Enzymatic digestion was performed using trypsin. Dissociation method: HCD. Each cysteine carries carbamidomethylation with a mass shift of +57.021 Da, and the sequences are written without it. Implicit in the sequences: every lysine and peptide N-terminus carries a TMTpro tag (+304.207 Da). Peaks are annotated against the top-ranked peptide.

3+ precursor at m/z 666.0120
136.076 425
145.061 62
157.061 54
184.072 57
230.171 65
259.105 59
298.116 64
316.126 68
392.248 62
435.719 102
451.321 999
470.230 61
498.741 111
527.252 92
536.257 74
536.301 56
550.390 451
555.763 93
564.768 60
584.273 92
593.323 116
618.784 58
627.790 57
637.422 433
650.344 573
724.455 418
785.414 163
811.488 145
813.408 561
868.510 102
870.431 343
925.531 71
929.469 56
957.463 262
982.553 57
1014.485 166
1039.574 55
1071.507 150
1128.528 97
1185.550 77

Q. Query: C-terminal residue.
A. Lysine (K)

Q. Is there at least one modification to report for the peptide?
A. None to report.

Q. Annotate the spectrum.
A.
451.321: y1+
550.390: y2+
637.422: y3+
724.455: y4+
811.488: y5+
868.510: y6+
925.531: y7+
982.553: y8+
1039.574: y9+
392.248: b1+
536.301: b3+
593.323: b4+
650.344: b5+
813.408: b6+
870.431: b7+
957.463: b8+
1014.485: b9+
1071.507: b10+
1128.528: b11+
1185.550: b12+
785.414: a6+
929.469: a8+
145.061: int SG
259.105: int SGGG
136.076: Y immonium

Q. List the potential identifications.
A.
1. SSGGGYGSGGGGSSSVK | 99%

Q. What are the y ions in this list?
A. y1, y2, y3, y4, y5, y6, y7, y8 and y9.

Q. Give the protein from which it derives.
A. Keratin, type II cytoskeletal 2 epidermal (KRT2, P35908, Homo sapiens), residues 607 to 623.